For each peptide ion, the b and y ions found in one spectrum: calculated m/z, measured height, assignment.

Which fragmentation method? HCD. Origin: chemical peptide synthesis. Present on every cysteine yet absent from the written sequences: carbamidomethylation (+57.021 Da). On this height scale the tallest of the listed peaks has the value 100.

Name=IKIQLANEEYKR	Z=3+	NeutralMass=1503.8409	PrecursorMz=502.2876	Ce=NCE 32
# Product m/z,int [%],ion
632.338,100.0,y10++
1022.527,86.7,y8
909.442,79.9,y7
242.186,75.8,b2
466.277,71.4,y3
175.119,71.0,y1
838.405,62.1,y6
575.796,59.3,y9++
595.320,58.9,y4
696.386,58.6,y11++
511.767,52.9,y8++
724.362,37.9,y5
455.225,37.6,y7++
419.706,31.2,y6++
355.270,28.4,b3
303.214,23.3,y2
483.329,20.6,b4
233.642,18.4,y3++
1150.585,13.0,y9
362.685,10.0,y5++
596.413,8.5,b5
667.450,6.0,b6
298.164,4.6,y4++
298.710,3.9,b5++
781.493,3.7,b7
1263.669,2.9,y10
1039.578,1.0,b9
334.229,1.0,b6++
520.293,0.5,b9++

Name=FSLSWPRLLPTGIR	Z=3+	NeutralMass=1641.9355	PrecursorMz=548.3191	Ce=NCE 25
# Product m/z,int [%],ion
704.925,100.0,y12++
648.383,71.5,y11++
748.441,69.1,y13++
235.108,23.7,b2
543.325,22.9,y5
604.867,22.7,y10++
511.827,20.3,y9++
272.166,7.7,y5++
435.224,2.8,b4
550.816,2.4,b9++
987.541,2.0,b8
494.274,1.9,b8++
1100.625,1.7,b9
175.119,1.5,y1
446.272,1.4,y4
348.192,1.1,b3
656.409,0.9,y6
345.224,0.8,y3
437.732,0.7,b7++
769.493,0.6,y7
874.457,0.4,b7

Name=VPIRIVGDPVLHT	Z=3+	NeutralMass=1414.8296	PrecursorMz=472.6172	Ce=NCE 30
# Product m/z,int [%],ion
658.888,100.0,y12++
257.124,71.0,y2
566.330,56.7,y5
283.668,50.0,y5++
610.362,33.9,y11++
370.208,25.9,y3
290.202,19.6,b5++
947.567,18.9,b9
850.515,17.5,b8
474.287,15.1,b9++
579.398,14.3,b5
120.066,14.1,y1
197.128,14.0,b2
738.378,10.5,y7
469.277,9.7,y4
553.819,9.3,y10++
425.761,5.0,b8++
341.182,4.3,y6++
310.213,3.9,b3
681.357,2.7,y6
1046.636,2.1,b10
466.314,1.8,b4
678.466,1.4,b6
339.737,1.4,b6++
233.660,1.0,b4++
129.066,0.7,y2++

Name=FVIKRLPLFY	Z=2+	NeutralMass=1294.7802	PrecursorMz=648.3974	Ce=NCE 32
# Product m/z,int [%],ion
1049.651,100.0,y8
247.144,55.6,b2
936.567,52.3,y7
967.645,37.6,b8
329.150,36.2,y2
525.329,34.1,y8++
808.472,25.3,y6
182.081,25.2,y1
557.860,21.8,b9++
644.424,17.5,b5
757.508,16.0,b6
484.326,15.2,b8++
574.863,13.4,y9++
539.286,10.8,y4
1114.714,6.9,b9
1148.719,5.0,y9
427.784,4.4,b7++
854.561,4.4,b7
360.228,4.2,b3
468.787,3.4,y7++
652.370,3.3,y5
379.258,2.3,b6++
442.234,1.7,y3

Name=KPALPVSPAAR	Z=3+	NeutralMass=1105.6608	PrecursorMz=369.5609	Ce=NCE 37
# Product m/z,int [%],ion
410.276,100.0,b4
414.246,79.9,y4
317.193,46.4,y3
175.119,42.0,y1
501.278,24.7,y5
207.627,23.8,y4++
246.156,13.2,y2
507.329,12.6,b5
226.155,10.4,b2
297.192,10.0,b3
606.397,9.5,b6
600.346,2.6,y6
254.168,1.4,b5++
693.429,0.9,b7
251.143,0.8,y5++
697.399,0.6,y7
159.100,0.6,y3++

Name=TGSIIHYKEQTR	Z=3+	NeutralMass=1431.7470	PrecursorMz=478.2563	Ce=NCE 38
# Product m/z,int [%],ion
824.426,100.0,y6
481.246,79.8,y7++
661.363,62.1,y5
961.485,60.1,y7
533.268,30.5,y4
159.076,27.4,b2
537.788,23.6,y8++
666.357,18.6,y11++
404.225,16.8,y3
772.399,13.0,b7
637.846,12.0,y10++
175.119,12.0,y1
1074.569,11.9,y8
412.717,7.1,y6++
246.108,6.7,b3
276.167,5.7,y2
594.330,4.4,y9++
331.185,3.8,y5++
359.193,1.8,b4
609.336,0.9,b6

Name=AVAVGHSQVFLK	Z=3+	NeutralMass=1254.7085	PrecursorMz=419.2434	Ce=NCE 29
# Product m/z,int [%],ion
543.309,100.0,y10++
458.256,56.5,y8++
171.113,42.7,b2
721.424,28.5,y6
507.790,27.5,y9++
429.745,24.8,y7++
915.505,23.0,y8
147.113,21.6,y1
260.197,13.6,y2
407.265,10.1,y3
592.843,5.9,y11++
634.392,4.9,y5
242.150,4.6,b3
858.483,4.2,y7
506.334,4.1,y4
535.299,2.2,b6
1014.573,1.1,y9
204.136,0.2,y3++

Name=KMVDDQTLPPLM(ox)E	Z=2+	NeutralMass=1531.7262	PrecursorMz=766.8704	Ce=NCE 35
# Product m/z,int [%],ion
602.285,100.0,y5
295.096,36.8,y2
931.455,27.9,b8
505.233,18.8,y4
818.371,8.7,b7
474.238,5.9,b4
589.265,5.7,b5
359.211,5.1,b3
408.180,4.1,y3
717.324,4.0,b6
148.060,3.4,y1
1238.645,2.5,b11
1028.508,1.9,b9
514.758,1.8,b9++
466.231,1.7,b8++
563.284,1.6,b10++
260.143,1.5,b2
715.370,0.9,y6
409.689,0.8,b7++
359.165,0.7,b6++
1125.561,0.6,b10